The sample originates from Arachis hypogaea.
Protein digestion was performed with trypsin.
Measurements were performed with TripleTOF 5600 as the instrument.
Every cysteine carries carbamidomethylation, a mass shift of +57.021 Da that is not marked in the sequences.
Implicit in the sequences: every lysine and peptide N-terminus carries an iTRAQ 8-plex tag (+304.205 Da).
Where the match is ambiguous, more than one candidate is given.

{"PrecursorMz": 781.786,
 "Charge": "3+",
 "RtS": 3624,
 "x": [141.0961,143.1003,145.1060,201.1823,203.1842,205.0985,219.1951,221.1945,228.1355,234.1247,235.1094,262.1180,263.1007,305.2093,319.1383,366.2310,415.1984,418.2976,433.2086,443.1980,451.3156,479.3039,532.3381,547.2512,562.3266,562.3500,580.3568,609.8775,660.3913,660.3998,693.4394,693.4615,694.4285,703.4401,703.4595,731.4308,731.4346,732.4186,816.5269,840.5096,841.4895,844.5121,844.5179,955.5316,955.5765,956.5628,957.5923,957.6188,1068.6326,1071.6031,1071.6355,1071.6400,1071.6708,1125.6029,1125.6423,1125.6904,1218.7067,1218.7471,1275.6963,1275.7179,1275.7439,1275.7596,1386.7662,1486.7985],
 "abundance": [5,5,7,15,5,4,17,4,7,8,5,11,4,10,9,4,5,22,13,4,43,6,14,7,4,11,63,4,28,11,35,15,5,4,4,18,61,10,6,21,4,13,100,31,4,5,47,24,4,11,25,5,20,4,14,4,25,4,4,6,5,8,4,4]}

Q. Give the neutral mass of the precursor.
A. 2342.336 Da, i.e. (m/z − 1.00728) × 3.

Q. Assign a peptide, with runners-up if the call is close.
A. LNQALINFGLDFLEK
Est. probability: 99%

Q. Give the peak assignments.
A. 451.3156 (y1), 580.3568 (y2), 693.4394 (y3), 840.5096 (y4), 955.5316 (y5), 1068.6326 (y6), 1125.6423 (y7), 1386.7662 (y9), 418.2976 (b1), 532.3381 (b2), 660.3998 (b3), 731.4346 (b4), 844.5179 (b5), 957.5923 (b6), 1071.6400 (b7), 1218.7067 (b8), 1275.7439 (b9), 562.3500 (y2-H2O), 1486.7985 (b11-NH3), 703.4401 (a4), 816.5269 (a5), 205.0985 (int(FG)), 228.1355 (int(IN)), 234.1247 (int(NF-CO)), 235.1094 (int(DF-CO)), 262.1180 (int(NF)), 263.1007 (int(DF)), 319.1383 (int(NFG)), 433.2086 (int(FGLD)), 305.2093 (intact tag)

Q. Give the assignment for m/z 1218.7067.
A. Peak at m/z 1218.7067, assigned b8: the first 8 residues (LNQALINF), charge 1+.

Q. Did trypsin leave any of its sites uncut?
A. No, none.

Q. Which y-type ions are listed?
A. y1, y2, y3, y4, y5, y6, y7 and y9.

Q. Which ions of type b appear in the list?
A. b1, b2, b3, b4, b5, b6, b7, b8 and b9.